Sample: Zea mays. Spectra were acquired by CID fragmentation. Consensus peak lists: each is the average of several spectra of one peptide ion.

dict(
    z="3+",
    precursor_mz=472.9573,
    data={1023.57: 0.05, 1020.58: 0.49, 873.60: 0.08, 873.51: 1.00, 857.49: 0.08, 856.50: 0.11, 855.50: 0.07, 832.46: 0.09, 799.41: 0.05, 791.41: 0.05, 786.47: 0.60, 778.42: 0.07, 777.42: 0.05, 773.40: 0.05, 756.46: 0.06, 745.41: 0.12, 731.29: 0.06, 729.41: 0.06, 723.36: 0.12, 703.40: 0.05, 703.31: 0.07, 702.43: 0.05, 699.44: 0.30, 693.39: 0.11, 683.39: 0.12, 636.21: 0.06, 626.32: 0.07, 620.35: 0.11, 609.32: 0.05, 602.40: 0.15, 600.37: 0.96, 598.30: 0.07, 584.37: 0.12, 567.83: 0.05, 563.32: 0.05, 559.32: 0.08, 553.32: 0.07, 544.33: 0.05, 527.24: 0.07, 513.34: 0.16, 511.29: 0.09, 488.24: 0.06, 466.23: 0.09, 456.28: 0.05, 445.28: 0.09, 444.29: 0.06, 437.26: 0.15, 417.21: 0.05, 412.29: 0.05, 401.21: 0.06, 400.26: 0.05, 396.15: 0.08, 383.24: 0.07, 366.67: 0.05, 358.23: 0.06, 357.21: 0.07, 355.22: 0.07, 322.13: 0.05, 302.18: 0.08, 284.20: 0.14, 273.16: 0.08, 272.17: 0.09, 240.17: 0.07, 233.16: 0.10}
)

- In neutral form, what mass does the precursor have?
  1415.850 Da, i.e. (m/z − 1.00728) × 3.

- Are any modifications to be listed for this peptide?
  No modifications to list.

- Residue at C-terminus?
  Lysine, K.

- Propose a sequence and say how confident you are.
  LAVIFSSVSLRPK
P(correct): 99%

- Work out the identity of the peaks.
  b3 284.20, y3-NH3 383.24, y3 400.26, y8^2 437.26, internal VSLR 456.28, y4 513.34, y5 600.37, y6 699.44, y7 786.47, y8-H2O 855.50, y8-NH3 856.50, y8 873.51, y9 1020.58

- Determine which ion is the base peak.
  m/z 873.51 is identified as y8, representing the last 8 residues (SSVSLRPK), charge 1+.

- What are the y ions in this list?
  y3, y4, y5, y6, y7, y8 and y9.